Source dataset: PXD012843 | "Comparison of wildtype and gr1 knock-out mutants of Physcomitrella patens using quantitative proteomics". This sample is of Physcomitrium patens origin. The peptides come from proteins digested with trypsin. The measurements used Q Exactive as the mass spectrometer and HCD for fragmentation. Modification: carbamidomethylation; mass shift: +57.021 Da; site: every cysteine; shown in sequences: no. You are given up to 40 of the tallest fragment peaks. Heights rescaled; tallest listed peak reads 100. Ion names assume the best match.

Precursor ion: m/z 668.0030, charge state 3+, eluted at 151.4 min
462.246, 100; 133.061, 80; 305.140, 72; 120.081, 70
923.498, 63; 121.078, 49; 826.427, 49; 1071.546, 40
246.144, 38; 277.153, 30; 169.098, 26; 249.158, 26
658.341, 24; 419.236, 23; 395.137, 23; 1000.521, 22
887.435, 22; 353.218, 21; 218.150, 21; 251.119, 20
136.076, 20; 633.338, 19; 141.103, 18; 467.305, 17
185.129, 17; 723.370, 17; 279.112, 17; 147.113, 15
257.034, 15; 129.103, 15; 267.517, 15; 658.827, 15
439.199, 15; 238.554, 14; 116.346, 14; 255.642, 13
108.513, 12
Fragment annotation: 147.11 -> y1+ +K, 218.15 -> y2+ +A, 658.34 -> y6+, 826.43 -> y8+ +PA, 462.25 -> y9++ +P, 129.10 -> y1-H2O+, 120.08 -> imm. F
Interpretation: LFDSNGNFIAPPAPDVEAK, fairly confident, 90%
Modifications: none
Elemental formula: C91H136N22O29
Calculated monoisotopic mass: 2000.9844 Da
Error: +1.4 ppm
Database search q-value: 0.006
Residues the ladder does not order: L1-A10, P12-A13, P14-E17